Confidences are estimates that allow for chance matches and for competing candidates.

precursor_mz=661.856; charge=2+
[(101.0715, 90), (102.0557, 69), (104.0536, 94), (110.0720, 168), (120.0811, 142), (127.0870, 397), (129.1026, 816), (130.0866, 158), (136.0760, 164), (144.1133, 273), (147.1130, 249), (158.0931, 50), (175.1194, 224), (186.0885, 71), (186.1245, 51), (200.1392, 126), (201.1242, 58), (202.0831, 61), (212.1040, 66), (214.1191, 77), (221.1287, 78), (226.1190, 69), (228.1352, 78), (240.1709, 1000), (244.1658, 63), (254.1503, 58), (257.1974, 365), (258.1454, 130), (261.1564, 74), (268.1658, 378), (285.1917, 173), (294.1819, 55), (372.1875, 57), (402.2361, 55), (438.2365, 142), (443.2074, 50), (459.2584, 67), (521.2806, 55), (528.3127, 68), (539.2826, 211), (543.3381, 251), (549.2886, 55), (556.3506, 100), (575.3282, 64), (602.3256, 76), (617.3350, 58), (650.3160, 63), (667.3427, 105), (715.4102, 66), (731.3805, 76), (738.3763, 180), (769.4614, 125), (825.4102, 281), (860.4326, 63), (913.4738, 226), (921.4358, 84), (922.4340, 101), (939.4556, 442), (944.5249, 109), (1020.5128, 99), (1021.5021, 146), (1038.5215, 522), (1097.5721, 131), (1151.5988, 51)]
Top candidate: (carb)-KIVNSAQTGSFK - almost certain, 98%
Modifications: carbamylation on the N-terminus | Monoisotopic mass: 1321.6990 Da | Matched intensity: 53% | Protein match: ATP synthase F(0) complex subunit g, mitochondrial (ATP5MG, O75964) | Protein's organism: Homo sapiens | Neutral mass: 1321.697 Da
Fragment matches: 129.1026 -> y1-18 | 1038.5215 -> y10 | 939.4556 -> y9 | 268.1658 -> b2-17 | 257.1974 -> a2 | 825.4102 -> y8 | 144.1133 -> a1 | 147.1130 -> y1 | 539.2826 -> y5 | 738.3763 -> y7 | 285.1917 -> b2 | 130.0866 -> y1-17 | 1021.5021 -> y10-17 | 120.0811 -> imm. F | 438.2365 -> y4 | 667.3427 -> y6 | 922.4340 -> y9-17 | 1020.5128 -> y10-18 | 101.0715 -> imm. Q | 921.4358 -> y9-18 | 214.1191 -> internal VN | 650.3160 -> y6-17 | 202.0831 -> internal NS | 372.1875 -> internal VNSA | 294.1819 -> y2 | 1151.5988 -> y11 | 186.1245 -> internal VN-28

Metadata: This sample is of Homo sapiens origin. Triton X-100/TBS protein extraction, ProteoMiner low-abundance protein enrichment, tryptic digestion, peptide fractionation; LC-MS/MS on Q Exactive HF with PRM verification. Experimental condition: material: liver tissue; method: LC-MS/MS, Q Exactive HF. Digestion: trypsin. Fragmentation | HCD.